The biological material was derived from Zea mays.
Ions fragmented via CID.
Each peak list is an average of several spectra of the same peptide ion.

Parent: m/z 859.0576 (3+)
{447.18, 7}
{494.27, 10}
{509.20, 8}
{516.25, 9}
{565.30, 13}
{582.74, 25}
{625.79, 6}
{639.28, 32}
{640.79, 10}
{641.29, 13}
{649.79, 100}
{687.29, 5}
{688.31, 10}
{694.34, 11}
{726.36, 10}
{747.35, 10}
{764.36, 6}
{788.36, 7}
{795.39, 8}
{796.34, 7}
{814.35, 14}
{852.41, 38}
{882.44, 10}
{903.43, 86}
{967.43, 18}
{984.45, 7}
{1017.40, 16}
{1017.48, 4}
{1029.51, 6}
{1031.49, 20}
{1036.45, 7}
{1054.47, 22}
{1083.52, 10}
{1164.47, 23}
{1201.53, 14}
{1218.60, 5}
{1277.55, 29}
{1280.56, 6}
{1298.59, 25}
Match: DSDEDGRLEFLPFSDGTEAGYVR (0.99)
Mods: none
Bond coverage: 11 of 22
Order not fixed by the main ion series: D1-E9, G20-R23
Fragment assignments:
447.18,internal PFSD
494.27,y4
509.20,b9 2+
565.30,y5
582.74,b10 2+
639.28,b11 2+
640.79,y12-H2O 2+
641.29,y12-H2O 2+ iso1
649.79,y12 2+
694.34,y6
795.39,y7
796.34,b14-NH3 2+
852.41,y8
967.43,y9
1017.40,b9
1036.45,y10-H2O
1054.47,y10
1164.47,b10
1201.53,y11
1277.55,b11
1280.56,y12-H2O
1298.59,y12